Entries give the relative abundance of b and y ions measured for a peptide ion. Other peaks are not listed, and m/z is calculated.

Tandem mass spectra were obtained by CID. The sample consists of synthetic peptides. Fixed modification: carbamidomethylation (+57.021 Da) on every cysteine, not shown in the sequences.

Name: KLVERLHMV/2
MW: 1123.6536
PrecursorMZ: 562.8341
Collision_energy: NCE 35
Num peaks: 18
242.186 2 b(2)
249.127 6 y(2)
341.255 2 b(3)
370.245 1 b(6)^2
386.186 5 y(3)
392.710 2 y(6)^2
438.774 44 b(7)^2
442.245 4 y(7)^2
470.297 4 b(4)
499.270 30 y(4)
504.295 100 b(8)^2
626.398 2 b(5)
655.371 5 y(5)
739.482 7 b(6)
784.413 10 y(6)
876.541 17 b(7)
883.482 28 y(7)
996.566 15 y(8)

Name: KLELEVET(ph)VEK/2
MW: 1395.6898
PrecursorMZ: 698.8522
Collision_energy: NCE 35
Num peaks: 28
242.186 18 b(2)
276.155 35 y(2)
307.181 1 b(5)^2
343.144 8 y(5)^2
356.716 8 b(6)^2
371.229 41 b(3)
375.224 58 y(3)
457.199 3 y(7)^2
484.313 45 b(4)
511.744 38 b(8)^2
513.741 3 y(8)^2
556.238 35 y(4)
561.278 3 b(9)^2
578.263 7 y(9)^2
613.356 89 b(5)
625.799 4 b(10)^2
634.805 25 y(10)^2
685.280 34 y(5)
712.424 48 b(6)
784.349 86 y(6)
841.467 72 b(7)
913.391 29 y(7)
1022.481 7 b(8)
1026.475 64 y(8)
1121.549 33 b(9)
1155.518 62 y(9)
1250.592 64 b(10)
1268.602 100 y(10)

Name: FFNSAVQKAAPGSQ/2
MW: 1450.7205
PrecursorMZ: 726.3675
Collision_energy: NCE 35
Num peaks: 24
234.108 2 y(2)
291.130 1 y(3)
388.183 71 y(4)
409.187 1 b(3)
459.220 7 y(5)
496.219 1 b(4)
530.257 2 y(6)
567.256 3 b(5)
579.299 2 y(12)^2
581.306 3 b(11)^2
652.833 4 y(13)^2
653.333 14 b(13)^2
658.352 5 y(7)
666.325 5 b(6)
786.410 8 y(8)
794.383 4 b(7)
885.479 9 y(9)
922.478 3 b(8)
956.516 2 y(10)
993.515 8 b(9)
1043.548 1 y(11)
1064.552 100 b(10)
1218.627 1 b(12)
1305.659 4 b(13)

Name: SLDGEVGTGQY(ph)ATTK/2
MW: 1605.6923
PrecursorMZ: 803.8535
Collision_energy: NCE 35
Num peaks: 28
248.160 1 y(2)
316.150 3 b(3)
349.208 4 y(3)
373.172 2 b(4)
420.245 6 y(4)
502.214 9 b(5)
503.716 2 y(9)^2
553.250 5 y(10)^2
601.283 19 b(6)
646.282 9 y(12)^2
658.304 3 b(7)
663.275 9 y(5)
703.795 14 y(13)^2
759.352 11 b(8)
760.337 2 y(14)^2
791.333 5 y(6)
848.355 37 y(7)
944.432 3 b(10)
949.403 15 y(8)
1006.424 100 y(9)
1105.493 39 y(10)
1187.462 3 b(11)
1234.535 3 y(11)
1258.499 5 b(12)
1291.557 5 y(12)
1359.546 3 b(13)
1406.583 2 y(13)
1460.594 2 b(14)